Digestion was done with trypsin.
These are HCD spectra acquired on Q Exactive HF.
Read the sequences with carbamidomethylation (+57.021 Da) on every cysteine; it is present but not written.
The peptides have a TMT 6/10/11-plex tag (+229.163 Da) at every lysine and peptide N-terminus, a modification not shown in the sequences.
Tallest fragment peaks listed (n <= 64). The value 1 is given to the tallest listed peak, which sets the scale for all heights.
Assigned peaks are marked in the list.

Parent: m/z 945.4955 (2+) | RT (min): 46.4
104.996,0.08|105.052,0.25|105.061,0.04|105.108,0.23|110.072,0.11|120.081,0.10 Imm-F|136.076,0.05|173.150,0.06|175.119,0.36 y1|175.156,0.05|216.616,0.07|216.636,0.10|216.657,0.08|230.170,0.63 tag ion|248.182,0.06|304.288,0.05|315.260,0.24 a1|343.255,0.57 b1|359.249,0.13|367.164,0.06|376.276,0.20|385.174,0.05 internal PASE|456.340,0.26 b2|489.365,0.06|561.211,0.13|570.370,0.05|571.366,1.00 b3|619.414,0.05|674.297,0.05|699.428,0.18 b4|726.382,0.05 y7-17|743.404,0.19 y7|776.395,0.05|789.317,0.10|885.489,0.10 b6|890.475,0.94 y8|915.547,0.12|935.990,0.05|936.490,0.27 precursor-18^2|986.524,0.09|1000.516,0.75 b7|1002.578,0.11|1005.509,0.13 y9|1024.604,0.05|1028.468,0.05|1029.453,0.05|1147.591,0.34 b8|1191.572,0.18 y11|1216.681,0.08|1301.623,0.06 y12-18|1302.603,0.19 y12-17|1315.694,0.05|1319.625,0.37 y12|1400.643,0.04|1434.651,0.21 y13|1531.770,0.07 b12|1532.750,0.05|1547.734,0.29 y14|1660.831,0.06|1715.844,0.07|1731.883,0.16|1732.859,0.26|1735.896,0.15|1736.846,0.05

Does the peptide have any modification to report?
No, nothing to report.

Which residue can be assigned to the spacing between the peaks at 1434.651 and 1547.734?
The spacing comes out at 113.083. That corresponds to leucine or isoleucine (L/I), residue mass 113.084.

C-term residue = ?
Arginine, written R.

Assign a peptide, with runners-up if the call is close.
ILDQGEDFPASELAR
Confidence: 0.99
Competing matches: n/a

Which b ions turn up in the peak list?
b1, b2, b3, b4, b6, b7, b8 and b12.

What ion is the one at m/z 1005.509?
What appears at m/z 1005.509 is y9, namely the last 9 residues (DFPASELAR), charge 1+.

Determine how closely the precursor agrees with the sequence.
The m/z calculates to 945.4939, so the error is +1.6 ppm.